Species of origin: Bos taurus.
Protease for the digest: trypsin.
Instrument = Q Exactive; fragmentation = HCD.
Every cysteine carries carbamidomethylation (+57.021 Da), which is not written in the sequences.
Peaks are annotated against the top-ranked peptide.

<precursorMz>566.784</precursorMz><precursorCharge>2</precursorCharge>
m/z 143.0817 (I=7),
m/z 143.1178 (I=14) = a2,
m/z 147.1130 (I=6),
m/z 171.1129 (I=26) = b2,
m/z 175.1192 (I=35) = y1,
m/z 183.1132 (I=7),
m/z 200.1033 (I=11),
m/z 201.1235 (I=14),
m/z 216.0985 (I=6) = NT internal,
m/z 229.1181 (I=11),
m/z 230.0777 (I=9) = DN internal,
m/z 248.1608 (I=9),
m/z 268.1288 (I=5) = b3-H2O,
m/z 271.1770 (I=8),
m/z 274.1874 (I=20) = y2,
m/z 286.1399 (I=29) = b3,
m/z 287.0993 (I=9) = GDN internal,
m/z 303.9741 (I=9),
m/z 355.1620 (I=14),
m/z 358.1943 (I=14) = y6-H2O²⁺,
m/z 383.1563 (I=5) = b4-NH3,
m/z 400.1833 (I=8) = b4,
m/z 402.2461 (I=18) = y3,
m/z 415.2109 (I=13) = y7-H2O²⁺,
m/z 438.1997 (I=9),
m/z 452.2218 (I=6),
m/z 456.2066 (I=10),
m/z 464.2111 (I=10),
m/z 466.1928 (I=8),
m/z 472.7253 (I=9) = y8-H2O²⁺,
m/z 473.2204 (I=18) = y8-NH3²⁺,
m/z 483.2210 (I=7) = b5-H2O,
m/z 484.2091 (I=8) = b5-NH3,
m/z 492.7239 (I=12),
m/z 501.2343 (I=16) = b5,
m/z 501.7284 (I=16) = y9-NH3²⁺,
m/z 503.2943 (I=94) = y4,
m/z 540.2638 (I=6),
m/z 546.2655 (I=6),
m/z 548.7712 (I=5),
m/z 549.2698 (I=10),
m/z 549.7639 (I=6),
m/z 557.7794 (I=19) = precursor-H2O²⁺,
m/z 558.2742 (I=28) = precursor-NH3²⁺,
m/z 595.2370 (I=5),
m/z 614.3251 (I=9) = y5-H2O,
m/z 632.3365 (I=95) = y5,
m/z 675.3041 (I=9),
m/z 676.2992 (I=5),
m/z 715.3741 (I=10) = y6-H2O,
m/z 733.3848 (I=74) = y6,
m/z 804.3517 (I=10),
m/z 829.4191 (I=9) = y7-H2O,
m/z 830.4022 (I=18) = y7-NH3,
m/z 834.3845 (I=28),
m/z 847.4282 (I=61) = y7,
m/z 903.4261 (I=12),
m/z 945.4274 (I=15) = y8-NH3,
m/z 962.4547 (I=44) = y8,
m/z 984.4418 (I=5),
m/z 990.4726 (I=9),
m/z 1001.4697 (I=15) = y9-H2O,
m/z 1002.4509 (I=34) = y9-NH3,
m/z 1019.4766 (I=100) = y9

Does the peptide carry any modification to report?
Negative.

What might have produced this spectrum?
LGDNTETQVR, firm, 99%